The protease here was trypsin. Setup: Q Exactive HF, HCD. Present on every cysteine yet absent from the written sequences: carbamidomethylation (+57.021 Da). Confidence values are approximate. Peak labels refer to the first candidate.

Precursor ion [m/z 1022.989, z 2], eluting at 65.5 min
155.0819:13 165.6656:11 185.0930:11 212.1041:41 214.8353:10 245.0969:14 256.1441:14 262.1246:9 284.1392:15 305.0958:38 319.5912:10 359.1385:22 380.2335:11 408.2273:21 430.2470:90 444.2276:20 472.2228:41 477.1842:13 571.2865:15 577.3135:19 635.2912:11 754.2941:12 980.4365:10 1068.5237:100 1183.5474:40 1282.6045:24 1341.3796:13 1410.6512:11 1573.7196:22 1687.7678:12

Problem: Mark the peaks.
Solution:
430.25  y3+
577.31  y4+
1068.52  y9+
1183.55  y10+
1282.60  y11+
1410.65  y12+
1573.72  y13+
212.10  b3+
359.14  b4+
472.22  b5+
635.29  b6+
408.23  b5-CH4SO+
571.29  b6-CH4SO+
444.23  a5+
155.08  internal GP
185.09  internal PS
245.10  internal PM[+15.9949]
256.14  internal PW-CO
284.14  internal PW

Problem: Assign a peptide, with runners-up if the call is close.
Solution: GGPM[+15.9949]LYQVDPSGSYFPWK
Est. probability: 90%
Runners-up: n/a

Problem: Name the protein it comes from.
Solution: Proteasome subunit alpha type (SMACR_06755, A0A8S8ZT95), residues 179 to 196.

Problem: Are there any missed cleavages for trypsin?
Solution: None.

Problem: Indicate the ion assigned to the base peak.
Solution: It is y9+ at m/z 1068.5237: the last 9 residues (PSGSYFPWK), charge 1+.

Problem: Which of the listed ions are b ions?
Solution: b3, b4, b5 and b6.